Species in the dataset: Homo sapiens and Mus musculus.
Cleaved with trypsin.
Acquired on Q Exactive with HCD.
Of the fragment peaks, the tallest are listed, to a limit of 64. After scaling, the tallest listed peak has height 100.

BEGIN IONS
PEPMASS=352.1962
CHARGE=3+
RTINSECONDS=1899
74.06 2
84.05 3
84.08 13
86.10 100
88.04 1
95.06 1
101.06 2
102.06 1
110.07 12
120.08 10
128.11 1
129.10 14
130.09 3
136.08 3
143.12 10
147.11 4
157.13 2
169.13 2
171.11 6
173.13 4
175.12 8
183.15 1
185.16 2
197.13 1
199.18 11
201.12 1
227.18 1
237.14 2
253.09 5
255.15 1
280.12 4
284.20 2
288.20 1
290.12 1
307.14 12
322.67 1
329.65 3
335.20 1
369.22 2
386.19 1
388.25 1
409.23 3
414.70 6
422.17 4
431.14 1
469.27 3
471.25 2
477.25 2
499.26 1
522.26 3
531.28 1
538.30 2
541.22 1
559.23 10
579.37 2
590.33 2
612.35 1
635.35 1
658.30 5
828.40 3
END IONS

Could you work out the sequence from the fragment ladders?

Converting the precursor at m/z 352.1962 (3+) to neutral mass gives 1053.567 Da.

y series, read from the C-terminus, beginning at water plus a proton (19.018):
y1 147.11: +128.09 = K
y2 307.14: +160.03 = C(+57.02)
y3 422.17: +115.03 = D
y4 559.23: +137.06 = H
y5 658.30: +99.07 = V
y7 828.40: +170.10 = possibly A + V, or G + L/I (order not shown)
Difference between MH+ and the last y ion: 226.17 = tentatively L/I + L/I

b ions read from the N-terminal end; the starting point is a proton (1.007):
b2 227.18: +226.17 = tentatively L/I + L/I
b3 284.20: +57.02 = G

From b 284.20, y 658.30 and the neutral mass: 113.08 = L/I

Reading, N- to C-terminus: [226.17 Da]GLVHDC(+57.02)K (unresolved stretches are given as masses). L is written for L/I.

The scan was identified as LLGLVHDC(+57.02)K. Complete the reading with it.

226.17 Da is LL, whose residues add up to 226.168.
Peptide mass: 1053.564 Da (calculated).

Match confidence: 0.99
Fragment matches:
- 74.06: y1^2+
- 84.08: imm K-NH3
- 86.10: imm L/I
- 88.04: imm D
- 110.07: imm H
- 129.10: y1-H2O
- 130.09: y1-NH3
- 143.12: int. LG-CO
- 147.11: y1
- 171.11: int. LG
- 199.18: a2
- 227.18: b2
- 237.14: int. VH
- 253.09: int. HD
- 280.12: y4^2+
- 284.20: b3
- 290.12: y2-NH3
- 307.14: y2
- 329.65: y5^2+
- 386.19: y6^2+
- 414.70: y7^2+
- 422.17: y3
- 471.25: y8^2+
- 541.22: y4-H2O
- 559.23: y4
- 658.30: y5
- 828.40: y7